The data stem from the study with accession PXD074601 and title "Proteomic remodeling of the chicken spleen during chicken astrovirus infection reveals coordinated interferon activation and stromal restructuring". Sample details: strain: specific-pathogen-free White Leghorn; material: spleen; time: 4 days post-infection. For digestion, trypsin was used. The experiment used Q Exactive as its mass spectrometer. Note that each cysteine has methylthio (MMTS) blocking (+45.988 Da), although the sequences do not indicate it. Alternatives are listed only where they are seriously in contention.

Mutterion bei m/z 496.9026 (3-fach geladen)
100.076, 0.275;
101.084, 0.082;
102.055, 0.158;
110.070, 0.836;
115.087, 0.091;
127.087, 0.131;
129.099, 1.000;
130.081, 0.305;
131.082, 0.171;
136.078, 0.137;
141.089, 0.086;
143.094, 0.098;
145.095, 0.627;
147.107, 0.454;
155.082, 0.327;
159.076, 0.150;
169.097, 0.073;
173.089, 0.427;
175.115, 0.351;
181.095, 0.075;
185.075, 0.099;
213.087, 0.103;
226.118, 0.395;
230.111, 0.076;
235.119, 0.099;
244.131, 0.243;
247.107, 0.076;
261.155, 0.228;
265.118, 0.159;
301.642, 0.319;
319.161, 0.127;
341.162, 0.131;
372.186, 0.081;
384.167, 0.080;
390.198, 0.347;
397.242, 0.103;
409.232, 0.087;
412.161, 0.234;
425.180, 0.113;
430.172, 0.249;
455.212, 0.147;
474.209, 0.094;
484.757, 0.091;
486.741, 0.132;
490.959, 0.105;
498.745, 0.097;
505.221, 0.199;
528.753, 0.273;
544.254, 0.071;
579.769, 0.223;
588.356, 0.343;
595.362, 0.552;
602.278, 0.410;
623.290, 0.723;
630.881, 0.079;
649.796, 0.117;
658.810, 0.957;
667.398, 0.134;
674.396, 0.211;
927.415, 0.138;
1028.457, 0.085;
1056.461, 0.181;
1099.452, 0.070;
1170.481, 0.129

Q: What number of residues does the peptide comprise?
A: 14 amino acid residues.

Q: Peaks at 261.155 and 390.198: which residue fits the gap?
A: The gap comes to 129.043. The residue that fits is glutamate (E), residue mass 129.043.

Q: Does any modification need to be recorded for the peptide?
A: None to report.

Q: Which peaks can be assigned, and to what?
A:
m/z 261.155: y2 +NK
m/z 131.082: y2(2+)
m/z 390.198: y3 +E
m/z 486.741: y8(2+)
m/z 544.254: y9(2+) +D
m/z 579.769: y10(2+) +A
m/z 623.290: y11(2+) +S
m/z 658.810: y12(2+) +A
m/z 173.089: b2 +AT
m/z 244.131: b3 +A
m/z 372.186: y3-H2O
m/z 649.796: y12-H2O(2+)
m/z 155.082: b2-H2O
m/z 226.118: b3-H2O
m/z 145.095: a2
m/z 102.055: imm E

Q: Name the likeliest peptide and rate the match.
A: ATASADRPEAEENK 0.99

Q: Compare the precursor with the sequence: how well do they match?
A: The calculated value is m/z 496.9023, and the resulting error is +0.5 ppm.

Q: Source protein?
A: DnaJ homolog subfamily A member 3, mitochondrial (DNAJA3, A0A8V0YYQ0), residues 438 to 451.

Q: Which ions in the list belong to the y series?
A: y2, y3, y8, y9, y10, y11 and y12.

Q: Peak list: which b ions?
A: b2 and b3.